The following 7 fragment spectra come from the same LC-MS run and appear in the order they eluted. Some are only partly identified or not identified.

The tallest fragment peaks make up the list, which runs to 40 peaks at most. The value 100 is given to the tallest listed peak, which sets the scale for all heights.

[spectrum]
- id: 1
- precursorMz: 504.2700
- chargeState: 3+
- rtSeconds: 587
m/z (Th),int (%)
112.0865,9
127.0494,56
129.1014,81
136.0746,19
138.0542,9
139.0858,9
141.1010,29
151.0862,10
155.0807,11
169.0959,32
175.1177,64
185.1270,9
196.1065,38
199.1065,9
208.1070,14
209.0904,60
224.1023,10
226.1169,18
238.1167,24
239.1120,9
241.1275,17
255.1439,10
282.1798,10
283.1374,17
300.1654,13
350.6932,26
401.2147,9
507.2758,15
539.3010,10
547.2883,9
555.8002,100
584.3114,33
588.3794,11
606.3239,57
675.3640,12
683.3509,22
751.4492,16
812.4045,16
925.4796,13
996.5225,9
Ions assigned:
112.0865,R-NH3 immonium
141.1010,PA-CO internal
169.0959,PA internal
175.1177,y1+
185.1270,AL internal
199.1065,TP internal
226.1169,PQ internal
282.1798,PAL internal
283.1374,b2-NH3+
300.1654,b2+
350.6932,y6++
401.2147,b3+
507.2758,y9++
539.3010,y4-NH3+
547.2883,y10-NH3++
555.8002,y10++
606.3239,y11++
683.3509,y6-NH3+
925.4796,y8-NH3+
996.5225,y9-NH3+
Possible sequences:
- NK[Carbamidomethyl]TPALEGSPQRR | 0.20
- [Carbamidomethyl]-NKTPALEGSPQRR | 0.20
- other | 0.60
The peaks do not settle the modification site.

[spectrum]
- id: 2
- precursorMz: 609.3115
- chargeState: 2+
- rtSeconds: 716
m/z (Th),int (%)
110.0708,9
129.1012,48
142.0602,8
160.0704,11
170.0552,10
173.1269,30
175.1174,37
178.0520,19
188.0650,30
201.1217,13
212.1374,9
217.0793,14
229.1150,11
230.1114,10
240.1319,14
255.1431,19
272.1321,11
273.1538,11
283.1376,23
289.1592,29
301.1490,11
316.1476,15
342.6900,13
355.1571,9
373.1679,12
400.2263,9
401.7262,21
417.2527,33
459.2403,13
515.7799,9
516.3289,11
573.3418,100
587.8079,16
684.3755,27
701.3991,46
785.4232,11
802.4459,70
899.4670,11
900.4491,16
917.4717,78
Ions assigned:
160.0704,a2+
170.0552,b2-H2O+
173.1269,SL-CO internal
175.1174,y1+
188.0650,b2+
201.1217,SL internal
217.0793,DT internal
229.1150,LD internal
230.1114,TQ internal
272.1321,y2-NH3+
273.1538,a3+
283.1376,b3-H2O+
289.1592,y2+
301.1490,b3+
316.1476,SLD internal
342.6900,y6-NH3++
400.2263,y3-NH3+
401.7262,y7++
417.2527,y3+
459.2403,y8++
515.7799,y9++
573.3418,y5+
684.3755,y6-NH3+
701.3991,y6+
785.4232,y7-NH3+
802.4459,y7+
899.4670,y8-H2O+
900.4491,y8-NH3+
917.4717,y8+
Possible sequences:
- [Carbamyl]-GSLDTQGVKNR | 0.90
PTMs: carbamylation on the N-terminus
Elemental formula: C48H84N18O19
Monoisotopic mass: 1216.6160 Da
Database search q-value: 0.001
Taxon: Streptomyces coelicolor

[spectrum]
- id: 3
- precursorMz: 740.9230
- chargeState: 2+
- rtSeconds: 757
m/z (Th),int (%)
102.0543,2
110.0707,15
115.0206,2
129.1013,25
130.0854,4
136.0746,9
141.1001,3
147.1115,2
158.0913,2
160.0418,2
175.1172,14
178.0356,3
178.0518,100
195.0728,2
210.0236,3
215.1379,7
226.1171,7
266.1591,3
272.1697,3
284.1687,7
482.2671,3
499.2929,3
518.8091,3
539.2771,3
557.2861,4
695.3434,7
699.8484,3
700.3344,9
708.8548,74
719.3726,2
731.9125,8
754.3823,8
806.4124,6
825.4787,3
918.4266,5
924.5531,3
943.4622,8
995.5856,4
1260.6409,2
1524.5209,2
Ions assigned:
102.0543,a1+
110.0707,H immonium
129.1013,y1-H2O+
130.0854,y1-NH3+
147.1115,y1+
215.1379,a2+
266.1591,y2-H2O+
284.1687,y2+
539.2771,b5-H2O+
557.2861,b5+
731.9125,parent-H2O++
825.4787,y7+
924.5531,y8+
995.5856,y9+
Possible sequences:
- ELDKAVSK[Carbamidomethyl]GVIHK | 0.35
- other | 0.65

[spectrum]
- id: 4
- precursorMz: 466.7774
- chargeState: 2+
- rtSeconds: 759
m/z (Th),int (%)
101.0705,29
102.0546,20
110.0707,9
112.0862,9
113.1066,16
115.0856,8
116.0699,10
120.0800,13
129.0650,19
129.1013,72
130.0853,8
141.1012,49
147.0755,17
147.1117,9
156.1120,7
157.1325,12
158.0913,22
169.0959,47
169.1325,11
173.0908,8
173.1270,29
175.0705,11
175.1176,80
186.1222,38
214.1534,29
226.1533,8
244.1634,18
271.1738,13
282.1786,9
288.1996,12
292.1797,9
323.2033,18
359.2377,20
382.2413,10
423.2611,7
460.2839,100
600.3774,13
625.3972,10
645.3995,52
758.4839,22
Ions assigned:
112.0862,R-NH3 immonium
147.0755,a2+
158.0913,y1-NH3+
173.0908,TA internal
175.0705,b2+
175.1176,y1+
271.1738,y2-NH3+
288.1996,y2+
323.2033,y5++
359.2377,y3+
423.2611,y7++
460.2839,y4+
645.3995,y5+
758.4839,y6+
Possible sequences:
- SSLK[Carbamidomethyl]TAIR | 0.90
PTMs: carbamidomethylation on K4
Elemental formula: C39H73N13O13
Monoisotopic mass: 931.5451 Da
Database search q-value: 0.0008
Taxon: Streptomyces coelicolor

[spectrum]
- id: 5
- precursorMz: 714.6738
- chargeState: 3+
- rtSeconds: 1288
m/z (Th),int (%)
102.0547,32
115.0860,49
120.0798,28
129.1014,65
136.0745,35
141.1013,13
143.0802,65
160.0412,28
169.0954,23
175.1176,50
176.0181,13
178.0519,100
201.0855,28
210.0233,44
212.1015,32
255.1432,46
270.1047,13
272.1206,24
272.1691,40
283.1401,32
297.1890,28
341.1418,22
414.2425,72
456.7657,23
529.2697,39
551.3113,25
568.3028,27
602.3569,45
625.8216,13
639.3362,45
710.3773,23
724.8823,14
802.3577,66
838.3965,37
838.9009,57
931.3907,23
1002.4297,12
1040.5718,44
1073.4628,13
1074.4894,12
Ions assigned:
102.0547,E immonium
115.0860,a2+
143.0802,b2+
175.1176,y1+
255.1432,y2-NH3+
272.1206,b3+
272.1691,y2+
297.1890,PAK internal
341.1418,b4-H2O+
414.2425,y4+
529.2697,y5+
568.3028,PAKAAE internal
802.3577,y8+
931.3907,y9+
1002.4297,y10+
1073.4628,y11+
Possible sequences:
- AAESAAPAKAAEAAESGEDAAPR picked at isotope +1 | 0.90
PTMs: none
Elemental formula: C87H141N27O36
Monoisotopic mass: 2140.0033 Da
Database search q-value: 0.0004
Taxon: Streptomyces coelicolor

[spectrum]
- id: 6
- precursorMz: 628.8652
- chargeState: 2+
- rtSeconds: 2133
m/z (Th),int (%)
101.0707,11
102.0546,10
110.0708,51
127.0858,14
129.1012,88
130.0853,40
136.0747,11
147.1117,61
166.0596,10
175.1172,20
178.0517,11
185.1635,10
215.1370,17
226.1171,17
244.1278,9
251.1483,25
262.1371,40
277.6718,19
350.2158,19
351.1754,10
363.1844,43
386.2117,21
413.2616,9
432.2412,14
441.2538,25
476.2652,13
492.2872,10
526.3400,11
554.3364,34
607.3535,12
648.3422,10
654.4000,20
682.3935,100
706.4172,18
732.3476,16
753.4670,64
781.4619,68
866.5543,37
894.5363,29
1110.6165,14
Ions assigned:
101.0707,Q immonium
129.1012,y1-H2O+
130.0853,y1-NH3+
147.1117,y1+
215.1370,IT internal
244.1278,y2-H2O+
262.1371,y2+
363.1844,y3+
413.2616,a3+
441.2538,b3+
476.2652,y4+
526.3400,a4+
554.3364,b4+
654.4000,a5+
682.3935,b5+
753.4670,a6+
781.4619,b6+
866.5543,a7+
894.5363,b7+
1110.6165,b9+
Possible sequences:
- [Carbamidomethyl]-RQVLQVITDK | 0.65
- other | 0.35

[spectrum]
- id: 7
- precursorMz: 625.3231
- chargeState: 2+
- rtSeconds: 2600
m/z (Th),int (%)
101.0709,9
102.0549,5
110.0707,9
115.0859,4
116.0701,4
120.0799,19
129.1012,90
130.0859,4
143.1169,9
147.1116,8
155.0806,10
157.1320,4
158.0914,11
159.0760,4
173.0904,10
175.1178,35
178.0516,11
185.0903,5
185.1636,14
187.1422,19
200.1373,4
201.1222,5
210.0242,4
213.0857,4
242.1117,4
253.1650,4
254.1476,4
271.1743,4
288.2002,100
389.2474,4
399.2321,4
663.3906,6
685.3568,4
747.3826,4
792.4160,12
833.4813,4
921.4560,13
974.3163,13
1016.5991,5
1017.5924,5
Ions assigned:
102.0549,a1+
120.0799,F immonium
158.0914,y1-NH3+
173.0904,a2+
175.1178,y1+
200.1373,AK internal
271.1743,y2-NH3+
288.2002,y2+
792.4160,y6+
921.4560,y7+
Possible sequences:
- EAKEELFN[Deamidated]LR | 0.99
PTMs: deamidation on N8
Elemental formula: C55H88N14O19
Monoisotopic mass: 1248.6350 Da
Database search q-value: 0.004
Taxon: Streptomyces coelicolor

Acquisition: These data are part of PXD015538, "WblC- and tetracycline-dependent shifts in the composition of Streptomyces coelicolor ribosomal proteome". Sample source (organism): Streptomyces coelicolor A3(2). YEME cultures treated with 0.25 µg/ml tetracycline for 2 h; 70S ribosomes purified by sucrose gradient, urea denatured, reduced, alkylated, trypsin digested, C18 cleaned; nanoLC C18 100 min gradient, Q Exactive HCD, label-free quantification in MaxQuant. Sample details: strain: A3(2); material: 70S ribosome fraction; genotype: wblC deletion mutant; treatment: tetracycline; dose: 0.25 µg/ml; time: 2 h. The proteins were cleaved with trypsin. Fragmentation was carried out by HCD, with Q Exactive as the instrument.